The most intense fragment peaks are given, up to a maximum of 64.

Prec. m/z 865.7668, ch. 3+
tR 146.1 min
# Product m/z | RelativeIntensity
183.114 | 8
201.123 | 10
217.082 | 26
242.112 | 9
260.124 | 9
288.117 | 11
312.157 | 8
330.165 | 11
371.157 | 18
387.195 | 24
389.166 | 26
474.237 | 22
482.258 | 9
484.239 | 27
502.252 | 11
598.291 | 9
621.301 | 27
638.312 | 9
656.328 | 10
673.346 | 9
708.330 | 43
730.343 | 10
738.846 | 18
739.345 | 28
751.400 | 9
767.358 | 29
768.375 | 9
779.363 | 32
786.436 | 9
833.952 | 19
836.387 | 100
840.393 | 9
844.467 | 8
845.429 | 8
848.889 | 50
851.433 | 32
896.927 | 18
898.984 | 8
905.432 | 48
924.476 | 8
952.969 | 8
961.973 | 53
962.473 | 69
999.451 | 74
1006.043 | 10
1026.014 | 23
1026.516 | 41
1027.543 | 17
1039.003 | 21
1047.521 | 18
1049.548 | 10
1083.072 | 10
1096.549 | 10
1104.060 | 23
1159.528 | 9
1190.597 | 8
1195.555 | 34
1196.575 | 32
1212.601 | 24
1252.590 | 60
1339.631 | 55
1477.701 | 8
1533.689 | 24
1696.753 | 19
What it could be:
1. TASELK[+43.0058]ILYGHSGPVYGASFSPDR (0.99)
Modified residues: carbamylation on K6; Share of listed intensity explained: 77%; Bonds covered: 18 of 23; From protein: Transcription initiation factor TFIID subunit 5 (TAF5, Q15542); Residues: 532-555; Stretches of unproven order: T1-S3, P14-V15, P22-R24
Peaks accounted for:
m/z 387.20: y3
m/z 474.24: y4
m/z 621.30: y5
m/z 708.33: y6
m/z 779.36: y7
m/z 836.39: y8
m/z 999.45: y9
m/z 1195.56: y11
m/z 598.29: y11²⁺
m/z 1252.59: y12
m/z 1339.63: y13
m/z 738.85: y14²⁺
m/z 1533.69: y15
m/z 767.36: y15²⁺
m/z 1696.75: y16
m/z 848.89: y16²⁺
m/z 905.43: y17²⁺
m/z 961.97: y18²⁺
m/z 1047.52: y19²⁺
m/z 1104.06: y20²⁺
m/z 260.12: b3
m/z 389.17: b4
m/z 502.25: b5
m/z 673.35: b6
m/z 786.44: b7
m/z 730.34: y14-NH3²⁺
m/z 896.93: y17-NH3²⁺
m/z 952.97: y18-H2O²⁺
m/z 1039.00: y19-NH3²⁺
m/z 242.11: b3-H2O
m/z 371.16: b4-H2O
m/z 484.24: b5-H2O
m/z 656.33: b6-NH3
m/z 1096.55: b21-NH3²⁺
m/z 217.08: int(SE)
m/z 288.12: int(ASE)
m/z 312.16: int(SEL-H2O)
m/z 330.17: int(SEL)
m/z 739.35: y14²⁺ iso1
m/z 962.47: y18²⁺ iso1

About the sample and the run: Sample: Homo sapiens. Digest: trypsin. Note that fragmentation was by HCD.